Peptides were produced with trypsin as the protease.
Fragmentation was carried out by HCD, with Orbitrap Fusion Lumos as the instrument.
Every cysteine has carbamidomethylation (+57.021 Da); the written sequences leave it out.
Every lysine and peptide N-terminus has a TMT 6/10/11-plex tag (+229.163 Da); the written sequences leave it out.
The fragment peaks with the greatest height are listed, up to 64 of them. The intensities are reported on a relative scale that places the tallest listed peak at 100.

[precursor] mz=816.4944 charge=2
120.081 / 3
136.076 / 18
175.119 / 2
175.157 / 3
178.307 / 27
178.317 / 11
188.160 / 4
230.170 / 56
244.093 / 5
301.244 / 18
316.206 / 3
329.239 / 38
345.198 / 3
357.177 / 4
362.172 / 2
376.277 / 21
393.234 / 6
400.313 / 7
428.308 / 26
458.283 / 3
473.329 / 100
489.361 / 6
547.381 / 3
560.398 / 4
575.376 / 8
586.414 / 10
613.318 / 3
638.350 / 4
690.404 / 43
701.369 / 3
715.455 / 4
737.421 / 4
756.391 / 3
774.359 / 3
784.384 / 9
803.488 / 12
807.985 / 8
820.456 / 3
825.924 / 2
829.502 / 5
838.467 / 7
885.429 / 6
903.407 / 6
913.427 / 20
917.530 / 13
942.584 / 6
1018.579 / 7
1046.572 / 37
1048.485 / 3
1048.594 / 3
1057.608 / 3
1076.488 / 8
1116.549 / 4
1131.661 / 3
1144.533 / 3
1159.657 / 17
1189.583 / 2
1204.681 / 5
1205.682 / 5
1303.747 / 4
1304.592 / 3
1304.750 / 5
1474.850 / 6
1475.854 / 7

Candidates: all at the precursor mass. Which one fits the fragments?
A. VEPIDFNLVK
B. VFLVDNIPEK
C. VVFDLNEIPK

Which one? C, VVFDLNEIPK.

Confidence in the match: very high, 99%
Peak identities:
120.081 → imm(F)
230.170 → whole tag
244.093 → internal NE
301.244 → a1
329.239 → b1
357.177 → internal LNE
362.172 → internal VFD
376.277 → y1
400.313 → a2
428.308 → b2
473.329 → y2
547.381 → a3
575.376 → b3
586.414 → y3
690.404 → b4
715.455 → y4
803.488 → b5
807.985 → prec-NH3++
829.502 → y5
917.530 → b6
942.584 → y6
1018.579 → a7
1046.572 → b7
1057.608 → y7
1131.661 → a8
1159.657 → b8
1204.681 → y8
1205.682 → y8 isotope
1303.747 → y9
1304.750 → y9 isotope